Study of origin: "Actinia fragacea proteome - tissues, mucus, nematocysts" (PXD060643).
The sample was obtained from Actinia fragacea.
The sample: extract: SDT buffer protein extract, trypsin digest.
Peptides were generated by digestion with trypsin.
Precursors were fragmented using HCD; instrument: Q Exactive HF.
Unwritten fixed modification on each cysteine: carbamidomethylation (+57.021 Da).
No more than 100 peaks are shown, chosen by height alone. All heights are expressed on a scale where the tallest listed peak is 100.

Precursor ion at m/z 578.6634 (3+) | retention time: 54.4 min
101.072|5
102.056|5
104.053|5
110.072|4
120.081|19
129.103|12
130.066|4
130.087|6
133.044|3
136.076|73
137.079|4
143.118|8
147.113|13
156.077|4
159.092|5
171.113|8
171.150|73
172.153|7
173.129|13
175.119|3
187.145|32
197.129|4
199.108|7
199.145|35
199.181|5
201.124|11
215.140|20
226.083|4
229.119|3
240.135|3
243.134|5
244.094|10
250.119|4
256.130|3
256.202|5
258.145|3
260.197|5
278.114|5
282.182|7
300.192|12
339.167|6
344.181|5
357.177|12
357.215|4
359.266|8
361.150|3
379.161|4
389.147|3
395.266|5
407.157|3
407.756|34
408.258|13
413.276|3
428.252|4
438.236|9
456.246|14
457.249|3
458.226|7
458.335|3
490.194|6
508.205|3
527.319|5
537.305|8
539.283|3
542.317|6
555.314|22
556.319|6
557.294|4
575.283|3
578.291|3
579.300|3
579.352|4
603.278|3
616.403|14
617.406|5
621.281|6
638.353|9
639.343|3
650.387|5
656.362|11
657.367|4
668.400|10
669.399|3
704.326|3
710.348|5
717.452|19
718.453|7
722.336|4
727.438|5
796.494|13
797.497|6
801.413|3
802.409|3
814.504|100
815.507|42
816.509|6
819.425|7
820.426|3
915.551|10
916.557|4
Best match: VVTIENYTPTGTVVIK - 99%
PTMs: none; Chemical formula: C79H132N18O25; Theoretical neutral mass: 1732.9611 Da; Error: +4.2 ppm; Protein: Protocadherin-like protein (LOC116305383, A0A6P8IZC5); Observed mass: 1732.968 Da; Order not shown by the fragments: G11-T12
Peak assignments: [(814.504, "y8"), (136.076, "imm Y"), (171.150, "a2"), (815.507, "y8 isotope"), (199.145, "b2"), (407.756, "y8 2+"), (187.145, "TI-CO internal"), (555.314, "PTGTVV internal"), (215.140, "TI internal"), (717.452, "y7"), (456.246, "PTGTV internal"), (616.403, "y6"), (796.494, "y8-H2O"), (408.258, "y8 2+ isotope"), (147.113, "y1"), (173.129, "VT-CO internal"), (357.177, "IEN internal"), (129.103, "y1-H2O"), (300.192, "b3"), (656.362, "b6"), (201.124, "VT internal"), (915.551, "y9"), (244.094, "EN internal"), (638.353, "b6-H2O"), (171.113, "TP-CO internal"), (359.266, "y3"), (458.226, "TIEN internal"), (819.425, "b7"), (718.453, "y7 isotope"), (199.108, "TP internal"), (282.182, "b3-H2O"), (172.153, "a2 isotope"), (339.167, "IEN-H2O internal"), (816.509, "y8 2nd isotope"), (556.319, "PTGTVV internal isotope"), (542.317, "b5"), (130.087, "y1-NH3"), (797.497, "y8-H2O isotope"), (260.197, "y2"), (344.181, "TIE internal"), (278.114, "NY internal"), (617.406, "y6 isotope"), (243.134, "IE internal"), (395.266, "b4-H2O"), (102.056, "imm E"), (137.079, "imm Y isotope"), (657.367, "b6 isotope"), (916.557, "y9 isotope"), (197.129, "TI-H2O internal"), (250.119, "NY-CO internal"), (226.083, "EN-H2O internal"), (357.215, "GTVV internal"), (379.161, "NYT internal"), (389.147, "ENY-H2O internal"), (820.426, "b7 isotope"), (407.157, "ENY internal"), (508.205, "ENYT internal"), (413.276, "b4"), (361.150, "NYT-H2O internal"), (258.145, "GTV internal"), (458.335, "y4"), (457.249, "PTGTV internal isotope"), (240.135, "GTV-H2O internal"), (801.413, "b7-H2O"), (256.130, "PTG internal"), (802.409, "b7-H2O isotope")]